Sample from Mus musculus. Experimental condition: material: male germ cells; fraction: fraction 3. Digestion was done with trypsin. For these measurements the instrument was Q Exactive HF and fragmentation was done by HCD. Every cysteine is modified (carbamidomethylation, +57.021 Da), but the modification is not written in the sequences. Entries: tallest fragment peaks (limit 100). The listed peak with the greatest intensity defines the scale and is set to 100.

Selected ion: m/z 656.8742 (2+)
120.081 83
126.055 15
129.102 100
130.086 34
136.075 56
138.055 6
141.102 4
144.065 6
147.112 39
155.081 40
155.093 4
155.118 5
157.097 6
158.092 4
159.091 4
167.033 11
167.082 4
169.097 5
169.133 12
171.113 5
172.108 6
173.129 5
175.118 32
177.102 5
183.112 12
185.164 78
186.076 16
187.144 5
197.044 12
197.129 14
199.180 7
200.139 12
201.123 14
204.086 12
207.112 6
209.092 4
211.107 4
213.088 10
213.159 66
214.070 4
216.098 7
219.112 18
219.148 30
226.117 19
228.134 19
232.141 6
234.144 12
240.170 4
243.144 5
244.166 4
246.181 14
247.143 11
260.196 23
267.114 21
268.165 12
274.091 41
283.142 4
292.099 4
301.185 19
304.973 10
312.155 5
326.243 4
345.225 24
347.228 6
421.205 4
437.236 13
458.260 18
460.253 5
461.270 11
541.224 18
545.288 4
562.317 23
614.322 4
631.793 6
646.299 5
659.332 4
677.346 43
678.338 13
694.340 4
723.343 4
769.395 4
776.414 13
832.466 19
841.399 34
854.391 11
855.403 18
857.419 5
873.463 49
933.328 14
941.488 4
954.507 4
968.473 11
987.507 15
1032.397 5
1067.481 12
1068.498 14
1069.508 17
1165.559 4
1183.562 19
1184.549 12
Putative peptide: VILNPVN[Deamidated]TNLSK
Certainty: 99%
Elemental formula: C58H101N15O19
Error: -4.5 ppm
Share of listed intensity explained: 34%
Cleavages seen: 10 of 11
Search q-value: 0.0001
Protein match: Kinesin family member 13B (Kif13b, A0A286YCV9)
Precursor neutral mass: 1311.734 Da
Order taken from the database: V1-I2
Fragment matches: 129.102 is y1-H2O | 185.164 is a2 | 213.159 is b2 | 873.463 is y8 | 677.346 is y6 | 147.112 is y1 | 130.086 is y1-NH3 | 562.317 is y5 | 987.507 is y9 | 437.236 is y8(2+) | 776.414 is y7 | 234.144 is y2 | 461.270 is y4 | 347.228 is y3 | 312.155 is PVN[Deamidated] internal | 545.288 is y5-NH3 | 326.243 is b3 | 659.332 is y6-H2O